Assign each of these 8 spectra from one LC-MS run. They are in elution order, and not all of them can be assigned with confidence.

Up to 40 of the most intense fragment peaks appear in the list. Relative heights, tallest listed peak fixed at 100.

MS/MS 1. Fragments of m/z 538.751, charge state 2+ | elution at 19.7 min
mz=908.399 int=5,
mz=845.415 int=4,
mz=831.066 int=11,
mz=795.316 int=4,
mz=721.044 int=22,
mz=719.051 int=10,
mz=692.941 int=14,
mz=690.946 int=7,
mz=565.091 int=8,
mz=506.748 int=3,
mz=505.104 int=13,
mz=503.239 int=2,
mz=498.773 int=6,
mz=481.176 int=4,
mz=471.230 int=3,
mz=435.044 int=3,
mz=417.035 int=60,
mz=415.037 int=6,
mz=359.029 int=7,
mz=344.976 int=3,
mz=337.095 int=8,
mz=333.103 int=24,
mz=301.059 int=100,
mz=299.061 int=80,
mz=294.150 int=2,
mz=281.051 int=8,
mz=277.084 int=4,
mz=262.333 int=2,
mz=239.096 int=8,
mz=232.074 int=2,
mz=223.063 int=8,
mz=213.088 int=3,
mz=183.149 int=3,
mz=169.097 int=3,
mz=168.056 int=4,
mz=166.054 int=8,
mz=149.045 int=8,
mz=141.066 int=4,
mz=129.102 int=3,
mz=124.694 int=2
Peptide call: APLKDEQEM[Oxidation] - low
Identified fragments: y1 (166.05), b2 (169.10), y2-H2O (277.08), y8-CH4SO++ (471.23), y8++ (503.24), p-CH4SO++ (506.75), y6 (795.32), y7 (908.40)

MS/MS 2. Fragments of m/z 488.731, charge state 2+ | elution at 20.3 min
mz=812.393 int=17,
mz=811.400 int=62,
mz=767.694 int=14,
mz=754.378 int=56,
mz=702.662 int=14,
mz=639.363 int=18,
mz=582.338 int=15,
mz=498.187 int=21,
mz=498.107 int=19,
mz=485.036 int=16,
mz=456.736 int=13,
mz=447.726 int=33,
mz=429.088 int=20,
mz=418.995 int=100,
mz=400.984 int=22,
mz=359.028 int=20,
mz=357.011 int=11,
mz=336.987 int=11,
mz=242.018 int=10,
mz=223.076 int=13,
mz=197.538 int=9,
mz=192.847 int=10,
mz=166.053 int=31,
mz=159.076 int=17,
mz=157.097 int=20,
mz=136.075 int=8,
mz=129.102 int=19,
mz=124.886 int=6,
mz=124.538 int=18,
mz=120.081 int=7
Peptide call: SPIRGAGDGM[Oxidation] - high
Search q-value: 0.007
Identified fragments: a2 (157.10), y2-CH4SO (159.08), y1 (166.05), y2 (223.08), b6 (582.34), b7 (639.36), b8 (754.38), b9 (811.40)

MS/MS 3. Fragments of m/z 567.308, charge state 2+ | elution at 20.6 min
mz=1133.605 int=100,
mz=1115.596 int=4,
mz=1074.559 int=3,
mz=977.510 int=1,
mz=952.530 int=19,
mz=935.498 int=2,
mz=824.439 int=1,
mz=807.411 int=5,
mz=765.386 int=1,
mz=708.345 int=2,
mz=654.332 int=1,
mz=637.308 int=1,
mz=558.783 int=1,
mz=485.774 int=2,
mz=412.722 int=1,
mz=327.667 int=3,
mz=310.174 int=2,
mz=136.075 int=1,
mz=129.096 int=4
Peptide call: RPREDAVKY - high
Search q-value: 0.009
Identified fragments: Imm-Y (136.08), y2 (310.17), b5++ (327.67), b7++ (412.72), p-NH3++ (558.78), b5-NH3 (637.31), b5 (654.33), b6-NH3 (708.35), b7-NH3 (807.41), b7 (824.44), b8-NH3 (935.50), b8 (952.53), y8 (977.51), p (1133.61)

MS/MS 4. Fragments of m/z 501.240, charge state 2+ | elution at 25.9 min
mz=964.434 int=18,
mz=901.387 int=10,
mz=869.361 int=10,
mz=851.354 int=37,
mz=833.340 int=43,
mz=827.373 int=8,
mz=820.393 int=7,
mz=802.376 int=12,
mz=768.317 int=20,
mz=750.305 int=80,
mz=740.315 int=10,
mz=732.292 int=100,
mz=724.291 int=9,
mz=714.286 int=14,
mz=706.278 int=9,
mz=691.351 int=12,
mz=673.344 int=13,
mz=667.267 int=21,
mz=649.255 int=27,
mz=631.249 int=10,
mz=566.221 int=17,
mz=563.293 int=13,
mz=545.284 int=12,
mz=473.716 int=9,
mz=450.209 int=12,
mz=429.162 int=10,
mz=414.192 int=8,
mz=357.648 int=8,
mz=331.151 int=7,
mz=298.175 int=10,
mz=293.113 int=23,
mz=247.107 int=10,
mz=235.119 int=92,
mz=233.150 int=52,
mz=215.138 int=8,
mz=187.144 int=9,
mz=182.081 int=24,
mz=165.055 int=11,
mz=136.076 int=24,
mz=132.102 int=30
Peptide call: HPNTIQEY - high
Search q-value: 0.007
Identified fragments: Imm-Y (136.08), y1 (182.08), b2 (235.12), y2-H2O (293.11), b3-H2O (331.15), b4 (450.21), b5-H2O (545.28), b5 (563.29), b6-H2O (673.34), b6 (691.35), b7-H2O (802.38), b7 (820.39)
Looks chimeric with: HPTDDTTTL, 2+, precursor 500.74. Ions: y1 (132.10), y2 (233.15), b5 (566.22), b6 (667.27), b7 (768.32), b8 (869.36)

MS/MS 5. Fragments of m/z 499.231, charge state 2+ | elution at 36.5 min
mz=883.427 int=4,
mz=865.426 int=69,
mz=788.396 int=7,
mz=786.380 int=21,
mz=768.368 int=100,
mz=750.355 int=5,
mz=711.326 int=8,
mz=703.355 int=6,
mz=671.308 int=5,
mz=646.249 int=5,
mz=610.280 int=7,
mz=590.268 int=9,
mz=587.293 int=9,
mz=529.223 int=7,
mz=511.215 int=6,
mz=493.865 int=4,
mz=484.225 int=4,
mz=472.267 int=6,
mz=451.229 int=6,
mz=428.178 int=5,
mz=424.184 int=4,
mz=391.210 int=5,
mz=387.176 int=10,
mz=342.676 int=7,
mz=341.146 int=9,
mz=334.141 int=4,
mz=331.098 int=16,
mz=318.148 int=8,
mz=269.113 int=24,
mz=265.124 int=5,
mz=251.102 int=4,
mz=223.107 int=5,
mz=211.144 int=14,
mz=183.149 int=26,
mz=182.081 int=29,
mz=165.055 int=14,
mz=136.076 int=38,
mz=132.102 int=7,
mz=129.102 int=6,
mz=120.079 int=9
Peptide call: SPQDTVTSY - high
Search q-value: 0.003
Identified fragments: Imm-Y (136.08), y1 (182.08), y2-H2O (251.10), y2 (269.11), int(PQD) (341.15), b4 (428.18), b5-H2O (511.22), b5 (529.22), b6-H2O (610.28), b7-H2O (711.33)

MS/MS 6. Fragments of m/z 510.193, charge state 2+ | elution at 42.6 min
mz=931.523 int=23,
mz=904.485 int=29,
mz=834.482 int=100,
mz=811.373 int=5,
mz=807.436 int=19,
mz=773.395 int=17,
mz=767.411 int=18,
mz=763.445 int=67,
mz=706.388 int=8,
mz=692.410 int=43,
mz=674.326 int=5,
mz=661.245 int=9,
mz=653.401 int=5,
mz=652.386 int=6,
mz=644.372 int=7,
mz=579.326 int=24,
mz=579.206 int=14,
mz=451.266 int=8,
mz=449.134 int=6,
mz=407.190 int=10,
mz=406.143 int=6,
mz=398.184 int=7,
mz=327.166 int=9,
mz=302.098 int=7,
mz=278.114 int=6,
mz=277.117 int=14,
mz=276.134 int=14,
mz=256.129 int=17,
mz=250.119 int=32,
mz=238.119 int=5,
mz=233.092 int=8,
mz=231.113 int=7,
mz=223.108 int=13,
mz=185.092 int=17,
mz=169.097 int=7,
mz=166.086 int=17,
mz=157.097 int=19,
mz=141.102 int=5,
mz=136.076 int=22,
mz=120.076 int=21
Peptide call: NYDDAM[Oxidation]QF - moderate
Identified fragments: Imm-Y (136.08), y1 (166.09), a2 (250.12), y2-H2O (276.13), y2-NH3 (277.12), b2 (278.11), b5 (579.21)
Looks chimeric with: SPAALQLRY, 2+, precursor 509.79. Ions: b2 (185.09), b3 (256.13), b4 (327.17), y3 (451.27), y4 (579.33), y5 (692.41), y6 (763.45), y7 (834.48)

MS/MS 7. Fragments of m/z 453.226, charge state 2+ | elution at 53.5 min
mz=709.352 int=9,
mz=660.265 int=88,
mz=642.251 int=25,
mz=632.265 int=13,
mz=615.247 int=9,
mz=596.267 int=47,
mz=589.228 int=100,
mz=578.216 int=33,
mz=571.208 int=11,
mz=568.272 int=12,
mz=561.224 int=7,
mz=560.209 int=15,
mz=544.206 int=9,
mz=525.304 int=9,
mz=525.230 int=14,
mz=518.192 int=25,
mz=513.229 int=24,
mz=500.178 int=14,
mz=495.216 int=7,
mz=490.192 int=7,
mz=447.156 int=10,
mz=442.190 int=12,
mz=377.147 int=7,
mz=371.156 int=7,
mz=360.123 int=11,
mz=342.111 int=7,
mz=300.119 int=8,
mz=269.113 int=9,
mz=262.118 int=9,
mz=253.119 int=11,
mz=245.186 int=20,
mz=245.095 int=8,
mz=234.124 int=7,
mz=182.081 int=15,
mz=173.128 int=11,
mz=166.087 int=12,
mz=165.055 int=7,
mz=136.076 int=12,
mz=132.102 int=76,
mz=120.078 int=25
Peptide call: NFDNSPVL - moderate
Identified fragments: Imm-F (120.08), y1 (132.10), a2 (234.12), b2-NH3 (245.10), b2 (262.12), b3-NH3 (360.12), b3 (377.15), b5-H2O (560.21), b5 (578.22)
Looks chimeric with: M[Oxidation]PDSAAALL, 2+, precursor 452.73. Ions: y2 (245.19), b4 (447.16), b5 (518.19), b6 (589.23), b7 (660.27)

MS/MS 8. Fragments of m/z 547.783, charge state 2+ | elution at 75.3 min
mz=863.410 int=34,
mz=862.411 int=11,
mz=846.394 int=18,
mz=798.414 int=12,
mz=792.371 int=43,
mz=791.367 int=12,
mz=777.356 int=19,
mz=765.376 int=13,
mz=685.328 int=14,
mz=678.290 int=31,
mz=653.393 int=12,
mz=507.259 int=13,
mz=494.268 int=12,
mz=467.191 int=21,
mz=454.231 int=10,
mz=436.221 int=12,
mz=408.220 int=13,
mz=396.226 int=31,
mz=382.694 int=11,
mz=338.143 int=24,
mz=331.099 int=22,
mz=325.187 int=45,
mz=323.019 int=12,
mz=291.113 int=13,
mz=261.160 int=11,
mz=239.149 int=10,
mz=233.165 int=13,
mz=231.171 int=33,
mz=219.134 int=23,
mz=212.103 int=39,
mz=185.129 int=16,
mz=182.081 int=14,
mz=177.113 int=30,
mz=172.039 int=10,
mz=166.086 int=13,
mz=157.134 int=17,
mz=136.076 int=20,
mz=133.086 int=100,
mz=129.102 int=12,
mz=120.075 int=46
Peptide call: unidentified

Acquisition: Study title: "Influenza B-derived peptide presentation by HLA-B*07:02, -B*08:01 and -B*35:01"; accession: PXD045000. Taxonomy: Homo sapiens. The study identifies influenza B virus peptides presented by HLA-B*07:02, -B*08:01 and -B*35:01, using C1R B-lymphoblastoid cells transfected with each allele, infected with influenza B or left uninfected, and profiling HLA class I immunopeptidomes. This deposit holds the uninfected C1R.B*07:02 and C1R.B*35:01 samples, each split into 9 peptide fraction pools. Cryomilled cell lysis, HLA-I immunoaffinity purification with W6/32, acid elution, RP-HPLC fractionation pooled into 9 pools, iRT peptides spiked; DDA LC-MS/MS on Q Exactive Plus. Sample details: strain: C1R.B*35:01; material: B-lymphoblastoid cells; genotype: transfected with HLA-B*35:01; treatment: uninfected; extract: HLA class I peptides immunopurified with W6/32 antibody; fraction: pool 8. The analysis was done without digesting the sample with a protease.